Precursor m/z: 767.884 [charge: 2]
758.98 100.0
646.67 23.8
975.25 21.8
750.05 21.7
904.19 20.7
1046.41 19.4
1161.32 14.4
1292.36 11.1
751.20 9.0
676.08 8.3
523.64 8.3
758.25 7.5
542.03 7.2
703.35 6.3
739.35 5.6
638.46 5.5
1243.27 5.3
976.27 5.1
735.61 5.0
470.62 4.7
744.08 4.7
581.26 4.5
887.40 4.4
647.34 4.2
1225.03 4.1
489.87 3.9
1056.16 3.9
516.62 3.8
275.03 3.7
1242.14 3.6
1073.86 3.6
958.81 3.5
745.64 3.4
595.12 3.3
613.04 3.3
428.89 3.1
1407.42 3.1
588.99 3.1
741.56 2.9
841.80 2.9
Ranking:
#1 EIMDAANNSGASVKK (prob. 0.99)
PTMs: none
Molecular formula: C62H107N19O24S
Calculated mass: 1533.7457 Da
Taxon: Trichococcus patagoniensis
Identified fragments:
758.98 → precursor-H2O²⁺
646.67 → y13²⁺
975.25 → y10
904.19 → y9
1046.41 → y11
1161.32 → y12 or b12
1292.36 → y13
676.08 → y7
523.64 → y11²⁺
542.03 → b5-H2O
703.35 → y14²⁺
1243.27 → b13-NH3
976.27 → y10+i
581.26 → y12²⁺
1056.16 → b11-H2O
275.03 → y2
613.04 → b6-H2O
588.99 → y6

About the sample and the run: Sampled organism(s): Trichococcus patagoniensis. Conditions of this sample: strain: DSM 18806T; material: cells; treatment: growth at 0 °C; extract: French press lysate, in-gel tryptic digest; fraction: gel slice d. Proteins were proteolysed with trypsin. The instrument in this experiment was LTQ Orbitrap; ions were fragmented by CID. Low-resolution MS/MS; allow 0.5 m/z on fragment masses.